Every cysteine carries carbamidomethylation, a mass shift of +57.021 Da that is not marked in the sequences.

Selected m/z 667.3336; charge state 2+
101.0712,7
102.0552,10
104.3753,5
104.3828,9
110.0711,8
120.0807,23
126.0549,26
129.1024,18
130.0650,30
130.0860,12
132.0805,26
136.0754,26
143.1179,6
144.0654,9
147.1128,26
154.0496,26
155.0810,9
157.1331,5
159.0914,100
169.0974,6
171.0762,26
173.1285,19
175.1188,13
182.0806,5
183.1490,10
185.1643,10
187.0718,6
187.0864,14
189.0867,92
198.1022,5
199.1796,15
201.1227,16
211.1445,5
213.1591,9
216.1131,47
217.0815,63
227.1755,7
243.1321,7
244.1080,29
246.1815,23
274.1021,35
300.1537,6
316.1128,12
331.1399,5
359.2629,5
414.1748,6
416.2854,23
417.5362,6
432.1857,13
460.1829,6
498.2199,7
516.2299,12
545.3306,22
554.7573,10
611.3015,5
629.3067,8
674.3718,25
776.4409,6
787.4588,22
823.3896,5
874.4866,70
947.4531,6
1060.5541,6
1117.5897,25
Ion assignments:
147.1128  y1 +K
246.1815  y2 +V
359.2629  y3 +I
416.2854  y4 +G
545.3306  y5 +E
674.3718  y6 +E
787.4588  y7 +L
874.4866  y8 +S
1117.5897  y10 +GW
217.0815  b2 +SE
274.1021  b3 +G
460.1829  b4 +W
129.1024  y1-H2O
130.0860  y1-NH3
189.0867  a2
432.1857  a4
173.1285  SL-CO internal
185.1643  IV-CO internal
187.0718  EG internal
201.1227  SL internal
213.1591  IV internal
216.1131  GW-CO internal
243.1321  LE internal
244.1080  GW internal
300.1537  EGI internal
316.1128  EEG internal
331.1399  GWS internal
102.0552  Imm-E
159.0914  Imm-W
Proposed peptides: {"SEGWSLEEGIVK": "99%"}
Calculated mass: 1332.6561 Da | Explained intensity: 65% | Bond coverage: 10 of 11 | Residues whose order the peaks leave open: S1-E2

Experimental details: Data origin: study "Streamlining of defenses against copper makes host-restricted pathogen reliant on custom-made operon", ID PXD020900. Taxonomy: Bordetella bronchiseptica. Digestion: trypsin. For these measurements the instrument was Q Exactive.